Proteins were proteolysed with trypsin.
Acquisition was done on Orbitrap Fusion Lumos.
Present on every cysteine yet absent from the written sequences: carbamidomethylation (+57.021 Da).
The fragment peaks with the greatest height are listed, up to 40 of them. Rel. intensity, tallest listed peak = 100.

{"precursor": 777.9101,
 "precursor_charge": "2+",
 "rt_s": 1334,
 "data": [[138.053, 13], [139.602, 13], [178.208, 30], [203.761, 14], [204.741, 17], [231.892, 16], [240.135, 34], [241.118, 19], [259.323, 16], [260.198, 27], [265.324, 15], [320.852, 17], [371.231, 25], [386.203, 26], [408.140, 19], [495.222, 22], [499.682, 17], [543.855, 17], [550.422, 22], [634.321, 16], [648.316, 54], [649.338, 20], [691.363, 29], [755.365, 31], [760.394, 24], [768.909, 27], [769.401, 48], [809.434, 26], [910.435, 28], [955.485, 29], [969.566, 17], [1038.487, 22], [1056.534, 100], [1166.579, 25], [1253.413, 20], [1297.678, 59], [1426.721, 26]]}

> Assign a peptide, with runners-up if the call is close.
1. KEGAITSLNHDEIK, 99%

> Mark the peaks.
240.135 b2-H2O | 241.118 b2-NH3 | 260.198 y2 | 371.231 y3-H2O | 386.203 b4 | 495.222 internal-HDEI | 648.316 b12²⁺ | 649.338 y12²⁺ | 755.365 y6 | 768.909 precursor-H2O²⁺ | 769.401 precursor-NH3²⁺ | 955.485 y8 | 1056.534 y9 | 1166.579 b11 | 1297.678 y12 | 1426.721 y13